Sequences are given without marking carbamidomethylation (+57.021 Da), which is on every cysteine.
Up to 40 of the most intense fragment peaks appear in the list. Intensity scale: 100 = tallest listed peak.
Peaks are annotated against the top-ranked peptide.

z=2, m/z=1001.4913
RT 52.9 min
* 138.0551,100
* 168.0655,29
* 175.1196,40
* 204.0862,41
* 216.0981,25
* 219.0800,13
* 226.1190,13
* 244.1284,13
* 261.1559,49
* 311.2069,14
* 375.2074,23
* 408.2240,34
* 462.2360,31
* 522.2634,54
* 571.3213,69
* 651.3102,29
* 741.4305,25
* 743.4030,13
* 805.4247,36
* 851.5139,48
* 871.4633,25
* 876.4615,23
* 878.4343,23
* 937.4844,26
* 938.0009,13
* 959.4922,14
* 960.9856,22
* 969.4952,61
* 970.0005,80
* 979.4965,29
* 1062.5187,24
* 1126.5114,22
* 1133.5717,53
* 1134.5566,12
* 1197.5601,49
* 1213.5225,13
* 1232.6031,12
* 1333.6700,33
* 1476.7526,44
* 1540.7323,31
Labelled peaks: 261.1559 is y2 +NK; 408.2240 is y3 +F; 522.2634 is y4 +N; 651.3102 is y5 +E; 878.4343 is y7 +NI; 979.4965 is y8 +T; 1126.5114 is y9 +M[Oxidation]; 1197.5601 is y10 +A; 1540.7323 is y13 +PFV; 375.2074 is b3 +KVM[Oxidation]; 462.2360 is b4 +S; 805.4247 is b7 +PFV; 876.4615 is b8 +A; 244.1284 is y2-NH3; 1062.5187 is y9-CH4SO; 1476.7526 is y13-CH4SO; 311.2069 is b3-CH4SO; 741.4305 is b7-CH4SO; 1333.6700 is b12-H2O; 969.4952 is prec-CH4SO^2; 970.0005 is prec-CH4SO^2 iso1
Rank 1: KVM[Oxidation]SPFVAM[Oxidation]TNIENFNK
P(correct): 0.99
PTMs: oxidation on M3 and oxidation on M9 | Formula: C88H140N22O27S2 | Calculated monoisotopic mass: 2000.9700 Da | Error: -1.0 ppm | Backbone bonds with an ion: 10 of 16 | Source protein: Calponin-homology (CH) domain-containing protein (DPMN_010357, A0A9D4S1G5) | Order not shown by the fragments: K1-M3, P5-V7, N11-I12, N16-K17

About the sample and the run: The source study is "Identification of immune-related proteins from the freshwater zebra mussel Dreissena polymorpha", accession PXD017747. The sample is from Dreissena polymorpha. Proteolysis was carried out with trypsin. MS instrument: Q Exactive HF.